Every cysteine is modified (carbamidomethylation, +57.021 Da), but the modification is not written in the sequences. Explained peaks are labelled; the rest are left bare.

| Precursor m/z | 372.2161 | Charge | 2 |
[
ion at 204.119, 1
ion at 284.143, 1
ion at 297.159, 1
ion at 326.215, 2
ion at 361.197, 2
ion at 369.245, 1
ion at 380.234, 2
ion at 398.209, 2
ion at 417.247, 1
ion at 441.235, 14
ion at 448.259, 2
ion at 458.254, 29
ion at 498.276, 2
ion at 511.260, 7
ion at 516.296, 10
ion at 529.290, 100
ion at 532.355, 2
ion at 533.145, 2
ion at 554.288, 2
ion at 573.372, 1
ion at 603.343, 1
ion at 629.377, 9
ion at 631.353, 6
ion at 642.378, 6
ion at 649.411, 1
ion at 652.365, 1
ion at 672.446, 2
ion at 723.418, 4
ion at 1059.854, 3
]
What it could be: no peptide assigned
Precursor neutral mass: 742.418 Da

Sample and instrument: Species sampled: Phytophthora nicotianae. The sample: material: zoospore flagella membrane fraction; time: zoospore stage; medium: V8 liquid medium, then 2% water agar for 7 days, zoospores released in water; extract: membrane-enriched (Mem-PER), SDS-PAGE gel band in-gel tryptic digest. Digestion enzyme: trypsin. The peptides were measured on timsTOF Pro.